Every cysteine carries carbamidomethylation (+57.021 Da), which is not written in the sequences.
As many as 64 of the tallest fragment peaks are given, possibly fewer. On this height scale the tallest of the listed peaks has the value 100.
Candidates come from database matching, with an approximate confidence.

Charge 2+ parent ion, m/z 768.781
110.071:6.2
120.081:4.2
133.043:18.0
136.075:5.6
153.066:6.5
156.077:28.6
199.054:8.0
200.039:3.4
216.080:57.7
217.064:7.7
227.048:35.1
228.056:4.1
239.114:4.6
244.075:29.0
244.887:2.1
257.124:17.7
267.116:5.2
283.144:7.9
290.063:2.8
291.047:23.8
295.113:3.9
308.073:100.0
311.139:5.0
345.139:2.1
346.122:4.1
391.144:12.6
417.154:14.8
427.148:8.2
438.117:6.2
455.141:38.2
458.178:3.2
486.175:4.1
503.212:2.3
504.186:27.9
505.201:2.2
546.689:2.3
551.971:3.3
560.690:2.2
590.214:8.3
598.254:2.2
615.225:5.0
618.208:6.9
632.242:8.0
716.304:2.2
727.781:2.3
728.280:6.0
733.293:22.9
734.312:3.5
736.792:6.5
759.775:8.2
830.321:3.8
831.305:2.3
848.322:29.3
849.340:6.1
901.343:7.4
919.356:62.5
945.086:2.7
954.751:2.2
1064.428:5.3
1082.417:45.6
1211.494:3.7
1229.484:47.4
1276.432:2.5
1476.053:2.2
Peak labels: 156.08 is y1 | 257.12 is y2 | 417.15 is y3 | 504.19 is y4 | 632.24 is y5 | 733.29 is y6 | 848.32 is y7 | 919.36 is y8 | 1082.42 is y9 | 1229.48 is y10 | 308.07 is b2 | 455.14 is b3 | 618.21 is b4 | 239.11 is y2-H2O | 486.18 is y4-H2O | 615.23 is y5-NH3 | 901.34 is y8-H2O | 244.08 is b2-CH4SO | 290.06 is b2-H2O | 391.14 is b3-CH4SO | 133.04 is a1 | 427.15 is a3 | 590.21 is a4 | 759.78 is precursor-H2O^2 | 267.12 is internal M[+15.9949]F-CO | 283.14 is internal FY-CO | 295.11 is internal M[+15.9949]F | 311.14 is internal FY | 345.14 is internal DTQ | 110.07 is imm(H) | 120.08 is imm(F) | 136.08 is imm(Y)
Sequence: CM[+15.9949]FYADTQSCTH, probability 0.99
PTMs: oxidation on M2
Backbone bonds with an ion: 10 of 11
Precursor neutral mass: 1535.547 Da
Stretches of unproven order: C1-M2

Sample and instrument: Sample: Homo sapiens. MS2 fragmentation method: HCD.